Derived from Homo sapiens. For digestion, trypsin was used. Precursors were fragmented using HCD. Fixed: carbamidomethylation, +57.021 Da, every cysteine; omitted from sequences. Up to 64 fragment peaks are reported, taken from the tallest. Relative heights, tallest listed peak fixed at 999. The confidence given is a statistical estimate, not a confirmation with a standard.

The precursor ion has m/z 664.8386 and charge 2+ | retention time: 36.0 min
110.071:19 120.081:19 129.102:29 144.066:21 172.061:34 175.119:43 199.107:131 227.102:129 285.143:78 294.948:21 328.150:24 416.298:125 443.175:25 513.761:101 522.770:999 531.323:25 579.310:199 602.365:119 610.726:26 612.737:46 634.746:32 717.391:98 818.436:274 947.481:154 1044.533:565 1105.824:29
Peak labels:
175.119 → y1
416.298 → y3
531.323 → y4
602.365 → y5
717.391 → y6
818.436 → y7
947.481 → y8
1044.533 → y9
522.770 → y9++
579.310 → y10++
172.061 → b1
285.143 → b2
513.761 → y9-H2O++
144.066 → a1
199.107 → internal PE-CO
227.102 → internal PE
328.150 → internal PET
443.175 → internal PETD
Sequence: (ac)-ELPETDADLKR
P(correct): 0.99
PTMs: acetylation on the N-terminus
Theoretical neutral mass: 1327.6620 Da
Backbone bonds with an ion: 9 of 10
Stretches of unproven order: L9-K10